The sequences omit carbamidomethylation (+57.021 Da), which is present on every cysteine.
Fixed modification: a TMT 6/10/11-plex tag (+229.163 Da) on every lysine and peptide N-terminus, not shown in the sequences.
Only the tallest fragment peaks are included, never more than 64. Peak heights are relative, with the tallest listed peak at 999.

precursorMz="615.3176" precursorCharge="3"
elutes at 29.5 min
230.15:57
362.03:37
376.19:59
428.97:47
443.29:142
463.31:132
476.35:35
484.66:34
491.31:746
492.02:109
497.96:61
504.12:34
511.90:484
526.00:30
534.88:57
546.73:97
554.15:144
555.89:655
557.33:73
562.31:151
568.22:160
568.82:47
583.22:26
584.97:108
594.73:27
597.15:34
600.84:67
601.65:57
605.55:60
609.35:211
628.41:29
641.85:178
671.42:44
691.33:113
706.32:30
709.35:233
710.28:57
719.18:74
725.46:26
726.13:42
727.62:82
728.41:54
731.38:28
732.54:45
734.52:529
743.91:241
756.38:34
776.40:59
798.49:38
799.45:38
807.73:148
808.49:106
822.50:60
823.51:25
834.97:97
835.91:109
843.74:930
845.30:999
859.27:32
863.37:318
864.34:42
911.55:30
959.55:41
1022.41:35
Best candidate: CNTEEHIFVSK with a sodium ion in place of a proton (+21.982 Da) (unlocalised), probability 90%
Protein's organism: Mus musculus
Fragment matches:
230.15:57 n/a
362.03:37 n/a
376.19:59 y1
428.97:47 n/a
443.29:142 b5(2+)
463.31:132 y2
476.35:35 n/a
484.66:34 n/a
491.31:746 n/a
492.02:109 n/a
497.96:61 n/a
504.12:34 b2
511.90:484 b6(2+)
526.00:30 n/a
534.88:57 n/a
546.73:97 y7-H2O(2+)
554.15:144 n/a
555.89:655 y7(2+)
557.33:73 n/a
562.31:151 y3
568.22:160 b7(2+)
568.82:47 n/a
583.22:26 n/a
584.97:108 n/a
594.73:27 n/a
597.15:34 n/a
600.84:67 n/a
601.65:57 n/a
605.55:60 n/a
609.35:211 parent-H2O(3+)
628.41:29 n/a
641.85:178 b8(2+)
671.42:44 n/a
691.33:113 b9(2+) or y4-H2O
706.32:30 n/a
709.35:233 y4
710.28:57 y4 iso1
719.18:74 n/a
725.46:26 n/a
726.13:42 n/a
727.62:82 y10(2+)
728.41:54 n/a
731.38:28 n/a
732.54:45 n/a
734.52:529 b4 or b10(2+)
743.91:241 n/a
756.38:34 n/a
776.40:59 n/a
798.49:38 n/a
799.45:38 n/a
807.73:148 n/a
808.49:106 n/a
822.50:60 y5
823.51:25 y5 iso1
834.97:97 n/a
835.91:109 n/a
843.74:930 n/a
845.30:999 n/a
859.27:32 n/a
863.37:318 n/a
864.34:42 n/a
911.55:30 n/a
959.55:41 y6
1022.41:35 b6

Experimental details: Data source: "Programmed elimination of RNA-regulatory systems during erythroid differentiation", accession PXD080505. The study's record names Homo sapiens and Mus musculus. Recorded for this sample: material: sorted blood reticulocytes; method: TMT multiplexed, SPS-MS3 with FAIMS; fraction: BPRP fraction 02. Digestion was done with trypsin. MS/MS fragmentation: CID. Fragment m/z values are accurate only to about 0.5.